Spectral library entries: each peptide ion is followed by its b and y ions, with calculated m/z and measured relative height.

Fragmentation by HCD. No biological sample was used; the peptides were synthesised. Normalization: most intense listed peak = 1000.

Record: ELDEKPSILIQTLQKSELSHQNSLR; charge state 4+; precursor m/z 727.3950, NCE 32
175.119 226 "y1"
243.134 177 "b2"
288.203 39 "y2"
358.161 189 "b3"
375.235 105 "y3"
377.701 351 "y6²⁺"
421.217 153 "y7²⁺"
456.737 29 "b8²⁺"
477.759 136 "y8²⁺"
487.203 161 "b4"
489.278 428 "y4"
513.279 131 "b9²⁺"
513.946 93 "y13³⁺"
542.281 72 "y9²⁺"
547.629 183 "y14³⁺"
569.821 24 "b10²⁺"
585.797 364 "y10²⁺"
590.315 152 "y15³⁺"
615.298 111 "b5"
617.337 667 "y5"
628.010 241 "y16³⁺"
633.851 46 "b11²⁺"
649.844 614 "y11²⁺"
665.704 110 "y17³⁺"
684.374 65 "b12²⁺"
703.399 48 "y18³⁺"
712.351 35 "b6"
713.873 451 "y12²⁺"
718.395 134 "b19³⁺"
732.410 81 "y19³⁺"
754.395 344 "y6"
764.760 740 "y20³⁺"
770.416 517 "y13²⁺"
799.383 102 "b7"
807.459 196 "y21³⁺"
820.939 1000 "y14²⁺"
841.427 405 "y7"
850.473 51 "y22³⁺"
884.969 835 "y15²⁺"
888.815 176 "y23³⁺"
912.467 445 "b8"
941.511 524 "y16²⁺"
954.512 170 "y8"
998.053 225 "y17²⁺"
1025.551 492 "b9"
1054.595 50 "y18²⁺"
1083.554 144 "y9"
1098.111 64 "y19²⁺"
1138.635 213 "b10"
1146.637 277 "y20²⁺"
1170.586 375 "y10"
1266.669 48 "b22²⁺"
1266.694 48 "b11"
1298.681 129 "y11"
1426.740 72 "y12"

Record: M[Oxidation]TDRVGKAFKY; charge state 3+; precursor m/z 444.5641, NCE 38
182.081 1000 "y1"
249.090 41 "b2"
260.613 25 "b4²⁺"
264.644 39 "y4²⁺"
310.176 899 "y2"
328.692 38 "y5²⁺"
357.203 35 "y6²⁺"
438.224 101 "b8²⁺"
457.245 260 "y3"
484.787 126 "y8²⁺"
520.218 89 "b4"
528.282 366 "y4"
542.301 260 "y9²⁺"
575.805 52 "b10²⁺"
592.825 111 "y10²⁺"
656.377 58 "y5"
676.308 46 "b6"
713.398 71 "y6"
804.403 36 "b7"
1022.509 18 "b9"

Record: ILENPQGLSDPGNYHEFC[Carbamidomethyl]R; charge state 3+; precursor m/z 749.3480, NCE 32
175.119 49 "y1"
227.175 320 "b2"
335.150 39 "y2"
356.218 101 "b3"
374.663 34 "y5²⁺"
456.195 18 "y6²⁺"
470.261 48 "b4"
482.218 114 "y3"
513.217 26 "y7²⁺"
541.727 45 "y8²⁺"
567.314 15 "b5"
590.254 1000 "y9²⁺"
611.261 130 "y4"
647.767 39 "y10²⁺"
691.283 80 "y11²⁺"
747.825 33 "y12²⁺"
748.320 183 "y5"
752.394 13 "b7"
776.336 146 "y13²⁺"
840.365 26 "y14²⁺"
865.478 8 "b8"
888.892 272 "y15²⁺"
911.383 69 "y6"
945.913 26 "y16²⁺"
1010.434 11 "y17²⁺"
1025.426 28 "y7"
1067.537 8 "b10"
1082.447 44 "y8"
1179.500 515 "y9"
1221.611 5 "b12"
1294.527 45 "y10"
1381.559 80 "y11"
1494.643 12 "y12"
1551.665 55 "y13"

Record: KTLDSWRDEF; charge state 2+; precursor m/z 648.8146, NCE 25
166.086 317 "y1"
230.150 201 "b2"
295.129 203 "y2"
343.234 101 "b3"
444.240 20 "b7²⁺"
458.261 369 "b4"
501.754 209 "b8²⁺"
534.243 19 "y8²⁺"
545.293 27 "b5"
566.275 475 "b9²⁺"
731.372 20 "b6"
752.336 146 "y5"
839.368 638 "y6"
887.473 31 "b7"
954.395 537 "y7"
1002.500 47 "b8"
1067.479 817 "y8"
1168.527 1000 "y9"

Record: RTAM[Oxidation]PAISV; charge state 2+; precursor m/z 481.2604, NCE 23
118.086 125 "y1"
205.118 807 "y2"
238.618 31 "b4²⁺"
287.144 96 "b5²⁺"
318.202 58 "y3"
322.663 632 "b6²⁺"
379.205 143 "b7²⁺"
422.721 283 "b8²⁺"
476.229 296 "b4"
486.292 84 "y5"
644.318 424 "b6"
757.403 1000 "b7"
844.435 163 "b8"

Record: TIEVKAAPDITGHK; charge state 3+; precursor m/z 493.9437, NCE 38
147.113 446 "y1"
215.139 962 "b2"
221.624 21 "y4²⁺"
278.166 17 "y5²⁺"
284.172 623 "y2"
286.176 11 "b5²⁺"
341.193 611 "y3"
344.182 332 "b3"
357.213 105 "b7²⁺"
384.206 260 "y7²⁺"
419.725 25 "y8²⁺"
442.241 834 "y4"
443.250 232 "b4"
455.243 37 "y9²⁺"
519.291 315 "y10²⁺"
519.795 129 "b10²⁺"
555.325 471 "y5"
568.825 37 "y11²⁺"
571.345 18 "b5"
633.346 37 "y12²⁺"
642.382 108 "b6"
670.352 302 "y6"
689.888 11 "y13²⁺"
713.419 71 "b7"
767.405 1000 "y7"
838.442 482 "y8"
909.479 655 "y9"
925.499 36 "b9"
1037.574 155 "y10"
1038.583 70 "b10"
1136.642 16 "y11"